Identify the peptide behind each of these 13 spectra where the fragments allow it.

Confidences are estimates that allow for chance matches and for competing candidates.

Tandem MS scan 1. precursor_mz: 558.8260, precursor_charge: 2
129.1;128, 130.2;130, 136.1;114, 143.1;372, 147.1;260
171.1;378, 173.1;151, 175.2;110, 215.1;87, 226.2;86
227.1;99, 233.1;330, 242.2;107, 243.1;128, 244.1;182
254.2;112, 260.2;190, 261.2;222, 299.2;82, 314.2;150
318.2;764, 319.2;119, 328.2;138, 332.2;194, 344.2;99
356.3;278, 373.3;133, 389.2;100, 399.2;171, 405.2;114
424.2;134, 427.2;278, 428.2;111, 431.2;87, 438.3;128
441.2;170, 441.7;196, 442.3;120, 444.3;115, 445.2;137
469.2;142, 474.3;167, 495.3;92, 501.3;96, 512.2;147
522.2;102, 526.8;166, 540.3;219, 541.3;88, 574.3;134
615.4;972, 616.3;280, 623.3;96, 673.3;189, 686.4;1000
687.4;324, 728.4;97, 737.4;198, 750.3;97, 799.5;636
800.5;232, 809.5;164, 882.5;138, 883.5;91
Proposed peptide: GIM(+15.99)LAGGGALLK - 0.99
Precursor neutral mass: 1115.637 Da | Stretches of unproven order: G1-I2
Peaks accounted for: 143.1 a2 | 147.1 y1 | 171.1 b2 | 242.2 y2-H2O | 260.2 y2 | 318.2 b3 | 356.3 y3-NH3 | 373.3 y3 | 431.2 b4 | 444.3 y4 | 474.3 a5 | 501.3 y5 | 615.4 y7 | 673.3 b8 | 686.4 y8 | 687.4 y8 isotope | 799.5 y9 | 800.5 y9 isotope

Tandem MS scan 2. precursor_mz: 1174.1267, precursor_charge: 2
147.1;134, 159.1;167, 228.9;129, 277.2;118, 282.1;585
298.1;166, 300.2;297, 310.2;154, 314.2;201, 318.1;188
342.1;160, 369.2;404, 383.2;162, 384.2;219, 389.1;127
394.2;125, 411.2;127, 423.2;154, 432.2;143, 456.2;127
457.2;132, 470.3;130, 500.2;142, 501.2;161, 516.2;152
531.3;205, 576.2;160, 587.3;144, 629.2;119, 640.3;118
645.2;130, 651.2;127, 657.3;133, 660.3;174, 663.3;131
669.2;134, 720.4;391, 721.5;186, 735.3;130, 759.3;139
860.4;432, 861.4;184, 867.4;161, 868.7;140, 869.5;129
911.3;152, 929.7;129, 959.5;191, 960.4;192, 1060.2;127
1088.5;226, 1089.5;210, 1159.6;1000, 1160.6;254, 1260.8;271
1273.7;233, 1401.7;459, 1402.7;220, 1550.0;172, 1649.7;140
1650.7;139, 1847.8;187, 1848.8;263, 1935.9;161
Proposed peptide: VSILSPTTFEIAEVTVEEGVAR - 0.99
Precursor neutral mass: 2346.239 Da | Stretches of unproven order: V1-I3, L4-S5, P6-T7, T8-F9, E10-I11, E18-R22
Peaks accounted for: 159.1 a2 | 282.1 b3-H2O | 300.2 b3 | 384.2 y4-H2O | 500.2 b5 | 531.3 y5 | 660.3 y6 | 759.3 y7 | 860.4 y8 | 861.4 y8 isotope | 959.5 y9 | 1088.5 y10 | 1159.6 y11 | 1160.6 y11 isotope | 1401.7 y13 | 1402.7 y13 isotope | 1649.7 y15 | 1650.7 y15 isotope | 1847.8 y17 | 1848.8 y17 isotope

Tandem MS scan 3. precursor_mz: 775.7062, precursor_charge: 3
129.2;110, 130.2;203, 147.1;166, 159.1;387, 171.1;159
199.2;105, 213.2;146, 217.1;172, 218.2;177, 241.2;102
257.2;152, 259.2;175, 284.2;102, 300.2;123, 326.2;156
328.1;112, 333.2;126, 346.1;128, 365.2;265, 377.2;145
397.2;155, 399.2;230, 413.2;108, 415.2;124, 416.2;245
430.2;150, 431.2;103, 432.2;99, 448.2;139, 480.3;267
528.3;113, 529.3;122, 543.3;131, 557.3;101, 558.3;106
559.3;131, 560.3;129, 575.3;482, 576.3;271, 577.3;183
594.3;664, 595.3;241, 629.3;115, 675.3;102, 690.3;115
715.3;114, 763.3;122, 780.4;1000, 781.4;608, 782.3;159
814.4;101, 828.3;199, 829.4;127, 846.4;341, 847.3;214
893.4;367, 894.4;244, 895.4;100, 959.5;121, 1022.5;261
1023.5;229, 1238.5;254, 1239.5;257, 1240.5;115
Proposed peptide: IGVEEFGGGLQSEELWNDFAK - 0.99
Precursor neutral mass: 2324.097 Da | Stretches of unproven order: I1-G2, V3-E4, S12-E13
Peaks accounted for: 147.1 y1 | 159.1 immonium W | 171.1 b2 | 218.2 y2 | 365.2 y3 | 399.2 b4 | 480.3 y4 | 528.3 b5 | 594.3 y5 | 595.3 y5 isotope | 675.3 b6 | 763.3 y6-NH3 | 780.4 y6 | 781.4 y6 isotope | 828.3 b9-H2O | 829.4 b9-H2O isotope | 846.4 b9 | 847.3 b9 isotope | 893.4 y7 | 894.4 y7 isotope | 959.5 b10 | 1022.5 y8 | 1238.5 y10

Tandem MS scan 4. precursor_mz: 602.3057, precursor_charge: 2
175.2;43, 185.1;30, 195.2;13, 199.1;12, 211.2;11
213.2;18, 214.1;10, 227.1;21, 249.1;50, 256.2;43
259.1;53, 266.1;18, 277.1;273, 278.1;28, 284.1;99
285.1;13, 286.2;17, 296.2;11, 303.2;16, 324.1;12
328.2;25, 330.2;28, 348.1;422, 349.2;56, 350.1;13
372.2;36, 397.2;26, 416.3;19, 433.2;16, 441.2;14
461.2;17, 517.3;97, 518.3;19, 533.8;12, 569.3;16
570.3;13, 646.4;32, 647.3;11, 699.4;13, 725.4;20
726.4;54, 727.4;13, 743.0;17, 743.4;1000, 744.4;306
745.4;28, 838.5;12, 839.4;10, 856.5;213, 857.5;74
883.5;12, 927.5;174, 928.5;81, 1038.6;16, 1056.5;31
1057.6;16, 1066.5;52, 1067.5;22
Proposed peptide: M(+15.99)EALPETLQR - 0.99
Precursor neutral mass: 1202.597 Da | Stretches of unproven order: T7-Q9
Peaks accounted for: 175.2 y1 | 249.1 a2 | 259.1 b2-H2O | 277.1 b2 | 330.2 b3-H2O | 348.1 b3 | 372.2 y6++ | 517.3 y4 | 518.3 y4 isotope | 646.4 y5 | 647.3 y5 isotope | 726.4 y6-NH3 | 727.4 y6-NH3 isotope | 743.4 y6 | 744.4 y6 isotope | 856.5 y7 | 857.5 y7 isotope | 927.5 y8 | 928.5 y8 isotope | 1056.5 y9 | 1057.6 y9 isotope

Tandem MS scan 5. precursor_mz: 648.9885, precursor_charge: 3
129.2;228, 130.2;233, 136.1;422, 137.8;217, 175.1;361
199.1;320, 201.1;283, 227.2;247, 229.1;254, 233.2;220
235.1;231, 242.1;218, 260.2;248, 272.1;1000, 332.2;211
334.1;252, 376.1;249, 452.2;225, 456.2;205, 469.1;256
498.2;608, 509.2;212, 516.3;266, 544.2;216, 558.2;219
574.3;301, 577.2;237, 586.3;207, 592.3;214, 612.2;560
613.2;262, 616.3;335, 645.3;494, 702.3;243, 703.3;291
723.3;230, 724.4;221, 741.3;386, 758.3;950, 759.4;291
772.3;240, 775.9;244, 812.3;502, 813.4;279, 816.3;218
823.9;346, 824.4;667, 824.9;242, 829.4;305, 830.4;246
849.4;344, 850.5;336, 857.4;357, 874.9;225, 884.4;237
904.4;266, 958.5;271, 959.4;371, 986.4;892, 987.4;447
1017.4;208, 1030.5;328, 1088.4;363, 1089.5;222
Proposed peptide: MRLDELVEFAENPEPR - 0.99
Precursor neutral mass: 1943.944 Da | Stretches of unproven order: M1-R2, L3-D4, P13-E14
Peaks accounted for: 175.1 y1 | 201.1 b3++ or y3++ | 260.2 a2 | 272.1 y2 | 498.2 y4 | 516.3 b4 | 558.2 b9-H2O++ | 612.2 y5 | 613.2 y5 isotope | 645.3 b5 | 723.3 y6-H2O | 741.3 y6 | 758.3 b6 | 759.4 b6 isotope | 812.3 y7 | 813.4 y7 isotope | 829.4 y14++ | 857.4 b7 | 959.4 y8 | 986.4 b8 | 987.4 b8 isotope | 1088.4 y9 | 1089.5 y9 isotope

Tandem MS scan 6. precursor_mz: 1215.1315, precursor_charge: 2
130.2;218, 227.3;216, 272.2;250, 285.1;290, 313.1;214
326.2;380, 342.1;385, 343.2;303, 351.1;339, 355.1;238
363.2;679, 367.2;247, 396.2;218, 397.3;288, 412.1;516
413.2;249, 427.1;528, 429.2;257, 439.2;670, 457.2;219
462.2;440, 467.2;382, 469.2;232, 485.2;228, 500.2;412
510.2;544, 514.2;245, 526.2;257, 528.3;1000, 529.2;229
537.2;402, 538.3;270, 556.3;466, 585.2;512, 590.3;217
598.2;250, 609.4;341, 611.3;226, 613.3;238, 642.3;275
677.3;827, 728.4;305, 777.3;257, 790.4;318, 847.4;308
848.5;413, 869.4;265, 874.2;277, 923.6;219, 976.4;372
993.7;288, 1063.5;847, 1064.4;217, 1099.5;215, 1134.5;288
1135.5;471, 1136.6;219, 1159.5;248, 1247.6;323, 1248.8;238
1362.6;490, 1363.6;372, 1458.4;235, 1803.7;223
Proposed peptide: ASGAAGLVGGQVVDLASEGISQVSEK - 0.99
Precursor neutral mass: 2428.248 Da | Stretches of unproven order: A1-L7, V8-Q11, S24-K26
Peaks accounted for: 363.2 y3 | 462.2 y4 | 500.2 a7 | 510.2 b7-H2O | 528.3 b7 | 529.2 b7 isotope | 590.3 y5 | 609.4 b8-H2O | 677.3 y6 | 790.4 y7 | 847.4 y8 | 869.4 b11 | 976.4 y9 | 1063.5 y10 | 1064.4 y10 isotope | 1134.5 y11 | 1247.6 y12 | 1362.6 y13 | 1363.6 y13 isotope

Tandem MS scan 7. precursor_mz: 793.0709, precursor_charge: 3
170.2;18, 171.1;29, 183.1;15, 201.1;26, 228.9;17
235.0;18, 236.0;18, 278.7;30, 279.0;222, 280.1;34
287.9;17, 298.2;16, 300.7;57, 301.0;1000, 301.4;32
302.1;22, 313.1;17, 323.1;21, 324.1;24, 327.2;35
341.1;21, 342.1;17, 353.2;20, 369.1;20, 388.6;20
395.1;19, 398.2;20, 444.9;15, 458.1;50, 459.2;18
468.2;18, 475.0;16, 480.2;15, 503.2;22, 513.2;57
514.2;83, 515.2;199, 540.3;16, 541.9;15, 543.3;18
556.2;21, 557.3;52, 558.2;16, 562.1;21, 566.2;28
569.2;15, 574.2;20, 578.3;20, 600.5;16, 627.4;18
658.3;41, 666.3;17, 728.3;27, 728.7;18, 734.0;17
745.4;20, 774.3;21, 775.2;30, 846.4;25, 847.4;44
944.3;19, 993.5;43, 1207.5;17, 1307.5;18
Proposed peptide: DIEQAINC(+57.02)LIDVFTSAEPITK - 0.90
Precursor neutral mass: 2376.191 Da | Stretches of unproven order: D1-A5, I6-I10, D11-V12, A16-K21
Peaks accounted for: 201.1 a2 | 279.0 b5++ | 557.3 b5 | 558.2 b5 isotope | 658.3 y6 | 728.3 y7-NH3 | 745.4 y7 | 846.4 y8 | 993.5 y9 | 1207.5 y11

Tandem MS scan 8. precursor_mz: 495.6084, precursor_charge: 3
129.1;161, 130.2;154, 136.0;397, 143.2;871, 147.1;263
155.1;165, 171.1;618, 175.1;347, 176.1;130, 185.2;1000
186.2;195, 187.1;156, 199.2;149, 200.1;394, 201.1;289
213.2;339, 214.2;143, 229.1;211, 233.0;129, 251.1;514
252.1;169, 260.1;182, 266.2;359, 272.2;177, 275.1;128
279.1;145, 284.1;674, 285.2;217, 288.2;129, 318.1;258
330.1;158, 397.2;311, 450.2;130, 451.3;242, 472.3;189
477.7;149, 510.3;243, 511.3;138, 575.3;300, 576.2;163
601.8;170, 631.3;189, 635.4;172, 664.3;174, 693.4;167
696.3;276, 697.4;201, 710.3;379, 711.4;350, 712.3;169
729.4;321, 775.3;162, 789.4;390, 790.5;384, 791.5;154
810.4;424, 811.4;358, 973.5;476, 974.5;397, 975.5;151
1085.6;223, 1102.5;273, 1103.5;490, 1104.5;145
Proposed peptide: LVAVEYNGEILHK - 0.99
Precursor neutral mass: 1483.803 Da | Stretches of unproven order: L1-V2, A3-V4, G8-E9, L11-H12
Peaks accounted for: 129.1 y1-H2O | 136.0 immonium Y | 147.1 y1 | 185.2 a2 | 199.2 y3++ | 213.2 b2 | 233.0 y6+++ | 266.2 b3-H2O or y2-H2O | 284.1 y2 or b3 | 397.2 y3 | 510.3 y4 | 601.8 y10++ or b11++ | 696.3 y6 | 789.4 b7 | 810.4 y7 | 973.5 y8 | 1102.5 y9

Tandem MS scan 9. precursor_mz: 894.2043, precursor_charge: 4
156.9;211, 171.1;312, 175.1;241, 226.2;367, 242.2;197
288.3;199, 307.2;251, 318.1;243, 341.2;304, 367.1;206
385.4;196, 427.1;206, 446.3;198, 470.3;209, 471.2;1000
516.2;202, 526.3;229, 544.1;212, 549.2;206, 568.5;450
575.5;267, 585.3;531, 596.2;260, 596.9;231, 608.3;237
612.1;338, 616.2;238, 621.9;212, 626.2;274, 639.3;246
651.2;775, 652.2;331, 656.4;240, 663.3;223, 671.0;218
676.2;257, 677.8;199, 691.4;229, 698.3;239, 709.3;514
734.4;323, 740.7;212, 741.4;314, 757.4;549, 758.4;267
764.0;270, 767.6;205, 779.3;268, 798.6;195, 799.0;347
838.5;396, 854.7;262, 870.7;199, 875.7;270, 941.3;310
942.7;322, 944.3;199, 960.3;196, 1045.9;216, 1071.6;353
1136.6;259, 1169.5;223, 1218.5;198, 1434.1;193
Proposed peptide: ELLSDYDFDGDNIPIVAGSALQAVEALTANPGIGK - 0.60
Precursor neutral mass: 3572.788 Da
Peaks accounted for: 471.2 y5 | 585.3 y6 | 639.3 y7-NH3 | 656.4 y7 | 741.4 y15++ | 757.4 y8 | 758.4 y8 isotope | 870.7 y9 | 941.3 y10 | 1169.5 y12

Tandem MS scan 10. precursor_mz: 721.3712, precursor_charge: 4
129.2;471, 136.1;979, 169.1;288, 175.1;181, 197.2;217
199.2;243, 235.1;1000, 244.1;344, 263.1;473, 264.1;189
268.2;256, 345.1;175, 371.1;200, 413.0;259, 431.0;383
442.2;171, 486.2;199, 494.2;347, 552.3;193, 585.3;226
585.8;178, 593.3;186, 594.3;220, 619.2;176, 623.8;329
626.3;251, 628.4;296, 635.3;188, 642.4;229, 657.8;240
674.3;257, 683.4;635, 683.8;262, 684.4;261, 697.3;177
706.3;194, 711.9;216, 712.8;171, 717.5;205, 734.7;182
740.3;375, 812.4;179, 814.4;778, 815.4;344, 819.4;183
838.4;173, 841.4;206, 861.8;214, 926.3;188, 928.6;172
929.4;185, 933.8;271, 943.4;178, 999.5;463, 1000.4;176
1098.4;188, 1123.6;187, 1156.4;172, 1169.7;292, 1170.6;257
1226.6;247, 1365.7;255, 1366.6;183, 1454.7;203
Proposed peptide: VYVYEGEKEVASYPVAVGKPGWETPK - 0.90
Precursor neutral mass: 2881.456 Da | Stretches of unproven order: V3-Y13, P14-V15, G18-K19, P20-E23, P25-K26
Peaks accounted for: 129.2 y1-H2O | 136.1 immonium Y | 235.1 a2 | 244.1 y2 | 263.1 b2 | 345.1 y3 | 585.3 y11++ | 626.3 a5 | 642.4 y5-H2O | 674.3 y13-H2O++ | 683.4 y13++ | 812.4 a7 | 814.4 y7 | 815.4 y7 isotope | 928.6 y25+++ | 999.5 y9 | 1000.4 y9 isotope | 1098.4 y10 | 1169.7 y11 | 1170.6 y11 isotope | 1365.7 y13 | 1366.6 y13 isotope

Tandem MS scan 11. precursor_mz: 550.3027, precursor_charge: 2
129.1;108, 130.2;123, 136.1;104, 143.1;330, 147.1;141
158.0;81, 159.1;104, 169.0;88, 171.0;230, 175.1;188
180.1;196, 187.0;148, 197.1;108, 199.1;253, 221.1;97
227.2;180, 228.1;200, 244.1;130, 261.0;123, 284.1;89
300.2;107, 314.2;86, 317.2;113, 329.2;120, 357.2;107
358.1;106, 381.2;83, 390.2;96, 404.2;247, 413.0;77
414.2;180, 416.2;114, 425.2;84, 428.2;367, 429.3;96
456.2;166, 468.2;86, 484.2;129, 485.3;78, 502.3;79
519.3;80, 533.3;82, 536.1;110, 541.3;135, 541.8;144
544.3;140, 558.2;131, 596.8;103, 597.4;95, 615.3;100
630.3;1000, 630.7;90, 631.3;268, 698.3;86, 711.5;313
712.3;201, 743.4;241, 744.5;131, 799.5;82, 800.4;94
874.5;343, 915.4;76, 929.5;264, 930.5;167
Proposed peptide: GLGEIPESGLK - 0.99
Precursor neutral mass: 1098.591 Da | Stretches of unproven order: G1-L2, G9-L10
Peaks accounted for: 129.1 y1-H2O | 143.1 a2 | 147.1 y1 | 171.0 b2 | 228.1 b3 | 300.2 y3-NH3 | 317.2 y3 | 329.2 a4 | 357.2 b4 | 404.2 y4 | 533.3 y5 | 541.3 p-H2O++ | 630.3 y6 | 743.4 y7 | 744.5 y7 isotope | 929.5 y9 | 930.5 y9 isotope

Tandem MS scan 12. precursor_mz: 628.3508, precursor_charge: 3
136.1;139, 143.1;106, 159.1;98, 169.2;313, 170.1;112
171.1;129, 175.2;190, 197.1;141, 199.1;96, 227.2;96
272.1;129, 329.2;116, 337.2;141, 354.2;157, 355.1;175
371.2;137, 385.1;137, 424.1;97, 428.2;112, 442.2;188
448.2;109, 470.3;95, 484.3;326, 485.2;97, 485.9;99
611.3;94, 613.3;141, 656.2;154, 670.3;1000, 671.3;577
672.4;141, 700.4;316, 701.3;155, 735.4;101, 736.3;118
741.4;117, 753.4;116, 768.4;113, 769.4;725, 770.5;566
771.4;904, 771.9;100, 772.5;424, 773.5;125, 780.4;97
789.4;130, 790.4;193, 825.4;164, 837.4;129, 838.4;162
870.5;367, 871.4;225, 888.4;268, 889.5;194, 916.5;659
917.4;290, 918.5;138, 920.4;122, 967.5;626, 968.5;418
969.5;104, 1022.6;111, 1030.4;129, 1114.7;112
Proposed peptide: RGDIIDVFPVASELPVR - 0.99
Precursor neutral mass: 1882.031 Da | Stretches of unproven order: R1-D3, I5-D6, P15-V16
Peaks accounted for: 175.2 y1 | 197.1 b2-NH3 | 329.2 b3 | 354.2 y3-NH3 | 371.2 y3 | 385.1 b7++ | 442.2 b4 | 484.3 y4 | 485.2 y4 isotope | 613.3 y5 | 670.3 b6 | 671.3 b6 isotope | 700.4 y6 | 701.3 y6 isotope | 741.4 a7 | 753.4 y7-H2O | 769.4 b7 | 771.4 y7 | 870.5 y8 | 871.4 y8 isotope | 916.5 b8 | 917.4 b8 isotope | 967.5 y9 | 968.5 y9 isotope | 1114.7 y10

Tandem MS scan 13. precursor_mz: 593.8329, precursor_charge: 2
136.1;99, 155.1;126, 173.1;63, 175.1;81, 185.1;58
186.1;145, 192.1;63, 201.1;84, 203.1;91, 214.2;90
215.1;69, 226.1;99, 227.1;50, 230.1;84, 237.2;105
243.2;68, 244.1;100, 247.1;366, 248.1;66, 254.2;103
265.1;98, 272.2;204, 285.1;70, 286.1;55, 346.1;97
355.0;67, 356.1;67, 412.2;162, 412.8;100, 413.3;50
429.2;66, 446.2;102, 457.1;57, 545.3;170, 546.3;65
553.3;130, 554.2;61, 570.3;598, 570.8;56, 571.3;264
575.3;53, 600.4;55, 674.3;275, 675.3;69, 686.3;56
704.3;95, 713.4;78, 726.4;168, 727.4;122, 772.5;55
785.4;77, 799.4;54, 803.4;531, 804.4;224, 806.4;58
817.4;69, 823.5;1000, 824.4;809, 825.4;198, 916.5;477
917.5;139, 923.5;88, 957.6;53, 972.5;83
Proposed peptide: YTVPGVPQGLR - 0.99
Precursor neutral mass: 1185.651 Da | Stretches of unproven order: Y1-T2, G5-V6, P7-L10
Peaks accounted for: 175.1 y1 | 237.2 a2 | 247.1 b2-H2O | 265.1 b2 | 346.1 b3-H2O | 412.2 y8++ | 553.3 y5-NH3 | 554.2 y5-NH3 isotope | 570.3 y5 | 726.4 y7 | 806.4 y8-NH3 | 823.5 y8

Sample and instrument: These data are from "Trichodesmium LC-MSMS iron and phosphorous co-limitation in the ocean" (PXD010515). The sample under study is from Trichodesmium erythraeum IMS101. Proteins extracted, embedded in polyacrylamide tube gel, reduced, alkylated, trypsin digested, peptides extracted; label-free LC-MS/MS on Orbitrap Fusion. Sample conditions: strain: IMS101. Digest: trypsin. Recorded on Orbitrap Fusion. Low-resolution MS/MS; allow 0.5 m/z on fragment masses.